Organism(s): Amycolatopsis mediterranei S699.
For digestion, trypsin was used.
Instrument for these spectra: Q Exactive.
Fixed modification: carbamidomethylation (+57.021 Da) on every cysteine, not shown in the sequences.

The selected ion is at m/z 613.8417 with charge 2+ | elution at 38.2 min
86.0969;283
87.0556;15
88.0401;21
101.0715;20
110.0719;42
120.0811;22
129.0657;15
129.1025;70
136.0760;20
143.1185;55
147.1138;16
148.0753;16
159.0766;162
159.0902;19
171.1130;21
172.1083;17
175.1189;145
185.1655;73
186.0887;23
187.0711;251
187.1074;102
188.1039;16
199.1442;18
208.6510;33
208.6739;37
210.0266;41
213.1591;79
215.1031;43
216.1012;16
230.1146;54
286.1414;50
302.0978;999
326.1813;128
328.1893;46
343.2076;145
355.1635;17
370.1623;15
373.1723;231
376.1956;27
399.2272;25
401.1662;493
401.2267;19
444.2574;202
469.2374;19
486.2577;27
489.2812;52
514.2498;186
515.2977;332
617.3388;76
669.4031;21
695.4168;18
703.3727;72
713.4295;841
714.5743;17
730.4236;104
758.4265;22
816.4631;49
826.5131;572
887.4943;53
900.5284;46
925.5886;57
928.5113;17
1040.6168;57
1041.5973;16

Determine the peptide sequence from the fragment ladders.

Charge 2+ and m/z 613.8417 put the neutral mass of the precursor at 1225.669 Da.

The y series is read from the C-terminus and starts from water plus a proton (19.018):
y1 175.1189: +156.1011 = R
y3 343.2076: +168.0887 = possibly A + P
y4 444.2574: +101.0498 = T
y5 515.2977: +71.0403 = A
y7 713.4295: +198.1318 = a gap consistent with V + V
y8 826.5131: +113.0836 = L/I
y9 925.5886: +99.0755 = V
y10 1040.6168: +115.0282 = D
Subtract the last y ion from the whole peptide (MH+): 186.06 = possibly W, or A + D, or E + G

Take a proton (1.007) as the start and read the b series from the N-terminus:
b? 187.0711: +186.0638 = possibly W, or A + D, or E + G
b? 302.0978: +115.0267 = D
b? 401.1662: +99.0684 = V
b? 514.2498: +113.0836 = L/I

These singly charged ions give only part of the sequence: [186.0638]DVL[198.1318]AT[168.0887]R. Mass does not tell L from I, so L stands for either.

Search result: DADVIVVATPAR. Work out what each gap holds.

The gap of 186.0638 is DA, calculated 186.064.
The gap of 198.1318 is VV, calculated 198.137.
The gap of 168.0887 is PA, calculated 168.090.
Its calculated mass is 1225.667 Da, and the precursor gives 1225.669.

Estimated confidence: firm
Marked peaks:
immonium L/I: 86.0969
a(1): 88.0401
internal-VA-CO: 143.1185
a(2): 159.0766
internal-VA: 171.1130
y(1): 175.1189
internal-VI-CO: 185.1655
b(2): 187.0711
internal-DV-CO: 187.1074
internal-VV: 199.1442
internal-VI: 213.1591
internal-DV: 215.1031
internal-ADV: 286.1414
b(3): 302.0978
y(3)-NH3: 326.1813
y(3): 343.2076
a(4): 373.1723
b(4): 401.1662
y(4): 444.2574
a(5): 486.2577
b(5): 514.2498
y(5): 515.2977
y(7)-H2O: 695.4168
y(7): 713.4295
y(8): 826.5131
y(9): 925.5886
y(10): 1040.6168